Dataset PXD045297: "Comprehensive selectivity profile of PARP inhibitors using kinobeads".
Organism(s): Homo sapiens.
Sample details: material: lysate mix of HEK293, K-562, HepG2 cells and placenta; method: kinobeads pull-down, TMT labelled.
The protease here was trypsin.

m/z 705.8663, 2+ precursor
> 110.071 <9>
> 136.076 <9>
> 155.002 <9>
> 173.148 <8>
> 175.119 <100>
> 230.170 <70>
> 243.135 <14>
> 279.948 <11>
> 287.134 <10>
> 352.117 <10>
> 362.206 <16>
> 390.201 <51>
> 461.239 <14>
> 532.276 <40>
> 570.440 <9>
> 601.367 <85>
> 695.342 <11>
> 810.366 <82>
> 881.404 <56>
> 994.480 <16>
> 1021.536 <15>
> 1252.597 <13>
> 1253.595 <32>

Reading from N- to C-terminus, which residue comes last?
R = arginine.

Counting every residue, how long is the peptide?
Number of residues: 10.

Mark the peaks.
175.119 y(1); 601.367 y(5); 1021.536 y(9); 390.201 b(1); 461.239 b(2); 532.276 b(3); 695.342 b(4); 810.366 b(5); 881.404 b(6); 994.480 b(7); 287.134 y(2)-NH3; 362.206 a(1); 243.135 int LE; 136.076 imm(Y); 230.170 cleaved tag

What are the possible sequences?
[TMT6plex]-C[Carbamidomethyl]AAYDAILER (99%)

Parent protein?
Mitogen-activated protein kinase 8 (MAPK8, P45983), residues 41 to 50.